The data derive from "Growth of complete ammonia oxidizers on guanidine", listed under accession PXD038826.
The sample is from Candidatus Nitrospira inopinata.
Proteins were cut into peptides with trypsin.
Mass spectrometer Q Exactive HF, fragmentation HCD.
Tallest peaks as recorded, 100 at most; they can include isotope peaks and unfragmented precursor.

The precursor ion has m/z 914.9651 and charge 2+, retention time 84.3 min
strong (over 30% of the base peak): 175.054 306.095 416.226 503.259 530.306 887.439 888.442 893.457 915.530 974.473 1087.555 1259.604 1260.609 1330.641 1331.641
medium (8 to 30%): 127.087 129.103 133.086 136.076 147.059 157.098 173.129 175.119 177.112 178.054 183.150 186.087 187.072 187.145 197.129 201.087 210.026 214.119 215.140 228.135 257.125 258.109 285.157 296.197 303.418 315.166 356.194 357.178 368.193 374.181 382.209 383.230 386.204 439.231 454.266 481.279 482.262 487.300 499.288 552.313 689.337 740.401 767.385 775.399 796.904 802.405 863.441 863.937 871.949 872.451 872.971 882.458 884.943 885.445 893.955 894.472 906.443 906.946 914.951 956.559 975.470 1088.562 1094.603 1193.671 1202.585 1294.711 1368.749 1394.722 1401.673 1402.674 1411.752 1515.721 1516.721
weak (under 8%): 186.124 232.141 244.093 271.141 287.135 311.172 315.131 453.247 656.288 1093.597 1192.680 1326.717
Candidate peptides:
#1 LTVNAAGDLSPTWSPSGR (confidence 0.99)
Modifications: none | Precursor mass error: +2.3 ppm | Explained intensity: 47% | Protein: TolB protein, periplasmic protein involved in the tonb-independent uptake of group A colicins (NITINOP_1947, A0A0S4KRE9) | Position in protein: 296-313 | Taxon: Candidatus Nitrospira | Observed mass: 1827.916 Da
Matched peaks: y(1) = 175.119, a(2) = 187.145, b(2)-H2O = 197.129, b(2) = 215.140, y(2) = 232.141, int AGD = 244.093, int NAA = 257.125, int VNA = 285.157, b(3)-H2O = 296.197, int AAGD = 315.131, int TVN = 315.166, int VNAA = 356.194, int AGDL = 357.178, int TVNA = 386.204, y(4) = 416.226, b(5)-H2O = 481.279, b(5)-NH3 = 482.262, b(5) = 499.288, y(5) = 503.259, b(6)-H2O = 552.313, y(6) = 689.337, y(8) = 887.439, y(8) isotope = 888.442, prec-NH3++ = 906.443, prec-NH3++ isotope = 906.946, y(9) = 974.473, y(9) isotope = 975.470, y(10) = 1087.555, y(10) isotope = 1088.562, y(11) = 1202.585, y(12) = 1259.604, y(12) isotope = 1260.609, y(13) = 1330.641, y(13) isotope = 1331.641, y(14) = 1401.673, y(14) isotope = 1402.674, y(15) = 1515.721, y(15) isotope = 1516.721